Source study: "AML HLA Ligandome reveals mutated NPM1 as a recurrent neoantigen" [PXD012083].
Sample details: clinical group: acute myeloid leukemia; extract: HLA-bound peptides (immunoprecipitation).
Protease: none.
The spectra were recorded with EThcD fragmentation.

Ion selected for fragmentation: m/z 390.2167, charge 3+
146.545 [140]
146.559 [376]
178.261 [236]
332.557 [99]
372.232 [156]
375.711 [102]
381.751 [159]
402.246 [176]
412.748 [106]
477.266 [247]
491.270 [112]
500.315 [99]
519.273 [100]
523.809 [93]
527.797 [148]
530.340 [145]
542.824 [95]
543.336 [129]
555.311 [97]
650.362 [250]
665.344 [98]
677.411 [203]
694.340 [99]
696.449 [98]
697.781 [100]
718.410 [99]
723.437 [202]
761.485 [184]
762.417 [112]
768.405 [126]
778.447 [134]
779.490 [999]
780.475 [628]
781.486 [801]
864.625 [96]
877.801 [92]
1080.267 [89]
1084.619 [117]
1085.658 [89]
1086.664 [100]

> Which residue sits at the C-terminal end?
Leucine or isoleucine, L/I.

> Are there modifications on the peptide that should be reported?
No.

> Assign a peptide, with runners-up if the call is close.
DRLKFFETL, probability 99%

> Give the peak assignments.
mz,ion
402.246,c3
412.748,c6 2+
477.266,c7 2+
519.273,b8 2+
527.797,c8 2+
530.340,c4
677.411,c5
768.405,z6

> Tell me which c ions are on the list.
c3, c4, c5, c6, c7 and c8.